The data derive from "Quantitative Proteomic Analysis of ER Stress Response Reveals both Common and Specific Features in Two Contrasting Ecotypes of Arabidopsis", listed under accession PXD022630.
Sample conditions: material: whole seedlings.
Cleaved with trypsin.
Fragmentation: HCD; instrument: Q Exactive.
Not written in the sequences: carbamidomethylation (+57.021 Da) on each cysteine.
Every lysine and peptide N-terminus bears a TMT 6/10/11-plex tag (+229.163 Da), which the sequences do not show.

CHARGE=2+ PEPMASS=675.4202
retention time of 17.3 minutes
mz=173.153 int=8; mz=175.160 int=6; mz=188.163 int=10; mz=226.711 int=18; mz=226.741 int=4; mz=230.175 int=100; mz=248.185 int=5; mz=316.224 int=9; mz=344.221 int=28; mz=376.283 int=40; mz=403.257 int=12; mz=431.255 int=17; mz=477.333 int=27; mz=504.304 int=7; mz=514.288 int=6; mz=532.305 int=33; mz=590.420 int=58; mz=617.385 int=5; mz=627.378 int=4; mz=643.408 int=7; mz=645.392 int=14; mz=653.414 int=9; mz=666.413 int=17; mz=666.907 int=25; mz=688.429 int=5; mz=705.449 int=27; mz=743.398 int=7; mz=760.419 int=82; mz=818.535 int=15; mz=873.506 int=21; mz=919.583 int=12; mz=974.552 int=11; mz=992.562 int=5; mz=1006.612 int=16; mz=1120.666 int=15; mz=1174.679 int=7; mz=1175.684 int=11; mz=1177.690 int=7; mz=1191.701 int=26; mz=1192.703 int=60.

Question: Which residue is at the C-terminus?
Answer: Lysine, symbol K.

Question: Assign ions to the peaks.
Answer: {"230.175": "tag ion", "316.224": "a1", "344.221": "b1", "376.283": "y1", "403.257": "a2", "431.255": "b2", "477.333": "y2", "504.304": "a3", "514.288": "b3-H2O", "532.305": "b3", "590.420": "y3", "627.378": "b4-H2O", "645.392": "b4", "666.413": "precursor-H2O(2+)", "666.907": "precursor-NH3(2+)", "705.449": "y4", "743.398": "b5-NH3", "760.419": "b5", "818.535": "y5", "873.506": "b6", "919.583": "y6", "974.552": "b7", "1006.612": "y7"}

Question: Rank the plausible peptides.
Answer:
1) NSTIDLTK | 99%

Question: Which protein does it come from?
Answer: Fatty-acid-binding protein 1 (FAP1, Q9M1X2), residues 216 to 223.

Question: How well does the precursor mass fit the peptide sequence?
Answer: Calculated m/z: 675.4057; error: +21.5 ppm.

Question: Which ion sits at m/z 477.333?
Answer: m/z 477.333 is identified as y2, representing the last 2 residues (TK), charge 1+.